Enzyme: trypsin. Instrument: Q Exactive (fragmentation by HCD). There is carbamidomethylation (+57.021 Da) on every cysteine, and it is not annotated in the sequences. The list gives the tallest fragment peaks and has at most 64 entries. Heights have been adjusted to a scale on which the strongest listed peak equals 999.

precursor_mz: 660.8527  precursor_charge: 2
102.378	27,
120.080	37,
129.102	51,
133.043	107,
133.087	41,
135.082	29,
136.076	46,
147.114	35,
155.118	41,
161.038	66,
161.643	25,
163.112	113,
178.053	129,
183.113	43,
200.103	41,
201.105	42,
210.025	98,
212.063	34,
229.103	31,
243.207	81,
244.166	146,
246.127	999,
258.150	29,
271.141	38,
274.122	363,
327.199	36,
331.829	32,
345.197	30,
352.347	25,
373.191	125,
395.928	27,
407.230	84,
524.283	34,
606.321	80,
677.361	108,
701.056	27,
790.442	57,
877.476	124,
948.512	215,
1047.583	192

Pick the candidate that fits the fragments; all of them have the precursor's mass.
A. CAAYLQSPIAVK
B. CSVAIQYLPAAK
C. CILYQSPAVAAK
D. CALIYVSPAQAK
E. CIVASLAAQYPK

Option: E; peptide: CIVASLAAQYPK. How many b and y ions does each candidate match? 1 for A, 2 for B, 3 for C, 1 for D and 11 for E.

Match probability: 99%
Peak identities: 129.102 [y1-H2O+], 133.043 [a1+], 136.076 [imm Y], 147.114 [y1+], 200.103 [AQ internal], 244.166 [y2+], 246.127 [a2+], 271.141 [AAQ internal], 274.122 [b2+], 345.197 [a3+], 373.191 [b3+], 407.230 [y3+], 606.321 [y5+], 677.361 [y6+], 790.442 [y7+], 877.476 [y8+], 948.512 [y9+], 1047.583 [y10+]